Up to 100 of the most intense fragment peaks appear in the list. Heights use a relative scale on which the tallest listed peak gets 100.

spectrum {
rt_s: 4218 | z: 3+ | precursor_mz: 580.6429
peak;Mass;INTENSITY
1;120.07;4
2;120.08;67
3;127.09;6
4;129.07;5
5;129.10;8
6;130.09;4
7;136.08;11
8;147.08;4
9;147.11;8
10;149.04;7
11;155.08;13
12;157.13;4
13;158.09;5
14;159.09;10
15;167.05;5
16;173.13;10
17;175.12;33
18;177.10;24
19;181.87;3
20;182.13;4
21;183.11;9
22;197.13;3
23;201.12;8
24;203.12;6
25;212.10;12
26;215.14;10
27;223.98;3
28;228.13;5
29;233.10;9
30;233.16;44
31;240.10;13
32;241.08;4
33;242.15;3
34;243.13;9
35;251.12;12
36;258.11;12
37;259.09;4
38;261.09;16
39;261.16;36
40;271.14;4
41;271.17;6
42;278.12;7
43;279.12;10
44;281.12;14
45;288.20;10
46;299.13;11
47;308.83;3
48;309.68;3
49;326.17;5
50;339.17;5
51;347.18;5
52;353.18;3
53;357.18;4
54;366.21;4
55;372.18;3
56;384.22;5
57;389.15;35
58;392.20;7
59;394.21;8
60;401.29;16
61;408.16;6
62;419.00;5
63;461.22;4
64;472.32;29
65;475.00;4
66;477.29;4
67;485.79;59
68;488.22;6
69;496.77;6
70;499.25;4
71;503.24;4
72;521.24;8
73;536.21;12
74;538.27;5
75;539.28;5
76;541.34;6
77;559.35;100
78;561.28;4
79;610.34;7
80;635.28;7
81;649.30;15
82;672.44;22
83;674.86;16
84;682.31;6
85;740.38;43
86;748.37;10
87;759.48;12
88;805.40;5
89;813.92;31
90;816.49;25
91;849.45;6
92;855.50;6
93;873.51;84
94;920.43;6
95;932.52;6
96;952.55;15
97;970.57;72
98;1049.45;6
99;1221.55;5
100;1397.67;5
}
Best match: no peptide assigned
Observed mass: 1738.907 Da

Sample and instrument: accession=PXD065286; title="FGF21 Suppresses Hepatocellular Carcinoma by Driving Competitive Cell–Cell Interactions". The specimen is from Canis lupus familiaris. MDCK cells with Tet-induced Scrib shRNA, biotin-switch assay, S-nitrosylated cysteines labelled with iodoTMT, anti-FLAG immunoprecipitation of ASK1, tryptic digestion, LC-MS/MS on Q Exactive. Recorded for this sample: strain: MDCK; material: cells; genotype: FLAG-tagged ASK1 stable expression with tetracycline-inducible Scrib shRNA; extract: biotin switch, anti-FLAG immunoprecipitation of ASK1, trypsin digest. Digestion of the proteins employed trypsin. Instrument of acquisition: Q Exactive.